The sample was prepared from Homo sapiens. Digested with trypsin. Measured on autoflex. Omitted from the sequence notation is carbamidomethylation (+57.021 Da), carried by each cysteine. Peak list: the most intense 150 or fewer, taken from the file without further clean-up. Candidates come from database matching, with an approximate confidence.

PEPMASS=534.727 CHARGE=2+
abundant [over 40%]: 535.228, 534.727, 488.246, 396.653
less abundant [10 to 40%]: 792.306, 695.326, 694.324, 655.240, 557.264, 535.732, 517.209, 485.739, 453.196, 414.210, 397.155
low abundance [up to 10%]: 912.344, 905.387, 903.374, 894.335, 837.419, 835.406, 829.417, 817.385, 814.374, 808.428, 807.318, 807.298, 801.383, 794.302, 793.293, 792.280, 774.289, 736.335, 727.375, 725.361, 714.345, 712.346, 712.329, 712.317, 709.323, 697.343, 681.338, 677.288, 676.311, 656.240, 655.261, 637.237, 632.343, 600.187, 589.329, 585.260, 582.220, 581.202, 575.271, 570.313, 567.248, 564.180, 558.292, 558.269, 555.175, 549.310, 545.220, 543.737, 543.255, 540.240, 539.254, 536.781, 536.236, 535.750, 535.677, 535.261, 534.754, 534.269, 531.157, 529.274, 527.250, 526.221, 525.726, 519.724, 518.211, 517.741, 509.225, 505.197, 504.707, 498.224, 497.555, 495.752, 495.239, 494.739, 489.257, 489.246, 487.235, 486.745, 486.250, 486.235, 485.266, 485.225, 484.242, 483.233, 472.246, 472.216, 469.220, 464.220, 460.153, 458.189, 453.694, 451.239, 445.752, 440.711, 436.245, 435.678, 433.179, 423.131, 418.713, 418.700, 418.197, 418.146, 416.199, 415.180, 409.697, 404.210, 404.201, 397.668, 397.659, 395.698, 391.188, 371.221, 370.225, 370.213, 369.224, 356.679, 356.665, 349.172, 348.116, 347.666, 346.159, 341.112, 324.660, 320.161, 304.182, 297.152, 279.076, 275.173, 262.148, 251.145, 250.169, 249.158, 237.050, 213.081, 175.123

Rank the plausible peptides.
YLHS[+79.9663]PESR
Assignment confidence: very strong, 99%

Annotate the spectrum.
precursor++	534.73
y6++	396.65
precursor++ 13C	535.23
y4	488.25
y6-H3PO4	694.32
y5-H3PO4	557.26
precursor-H3PO4++	485.74
y6++ 13C	397.16
y7++	453.20
precursor++ 13C2	535.73
b3	414.21
y5	655.24
y6	792.31
y6-H3PO4 13C	695.33
y2	262.15
y6-H3PO4++	347.67
y5-H3PO4 13C	558.27
b4-H3PO4	483.23
y4 13C	489.25
b4	581.20
precursor-NH3++	526.22
y5 13C	656.24
b6	807.30
y7++ 13C	453.69
b6-H3PO4	709.32
int HS[+79.9663]PE	531.16
a2	249.16
y7-H3PO4++	404.21
y6-H2O	774.29
y6++ 13C2	397.66
int LHS[+79.9663]	418.15
precursor-H2O++	525.73
b7	894.34
precursor++ 13C3	536.24
y7	905.39
y5-H2O	637.24
y3	391.19

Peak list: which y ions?
y2, y3, y4, y5, y6 and y7.

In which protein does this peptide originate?
Histone acetyltransferase KAT6B (KAT6B, Q8WYB5), residues 1045 to 1052.